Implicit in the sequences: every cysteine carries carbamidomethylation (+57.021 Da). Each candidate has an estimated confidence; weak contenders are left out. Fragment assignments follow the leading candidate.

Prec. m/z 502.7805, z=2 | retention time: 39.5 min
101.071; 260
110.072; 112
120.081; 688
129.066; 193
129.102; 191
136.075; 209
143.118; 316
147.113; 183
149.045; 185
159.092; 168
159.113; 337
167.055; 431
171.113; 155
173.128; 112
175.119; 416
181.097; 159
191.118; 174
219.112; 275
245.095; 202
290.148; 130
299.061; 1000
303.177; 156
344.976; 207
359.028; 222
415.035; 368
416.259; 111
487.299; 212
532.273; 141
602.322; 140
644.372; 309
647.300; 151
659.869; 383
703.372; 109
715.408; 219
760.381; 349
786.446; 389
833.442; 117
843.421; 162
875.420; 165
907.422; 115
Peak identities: 175.12 y1 +R, 644.37 y6, 786.45 y8 +AA, 219.11 b2 +FA, 290.15 b3 +A, 602.32 b7, 715.41 b8 +L, 191.12 a2, 120.08 F immonium
First choice: FAAAGALLDR
Match probability: 99%
Competing matches: none found
Modifications: none | Chemical formula: C45H73N13O13 | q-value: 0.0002 | Protein: Uncharacterized protein (Rv3415c, I6YG27) | Location: 125-134 | Observed mass: 1003.546 Da

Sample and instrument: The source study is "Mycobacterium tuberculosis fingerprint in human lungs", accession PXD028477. The study's record names Homo sapiens and Mycobacterium tuberculosis H37Rv. Sample conditions: material: exhaled breath condensate; extract: total protein, trypsin digest. The peptides come from proteins digested with trypsin. Mass spectrometer: Q Exactive HF-X.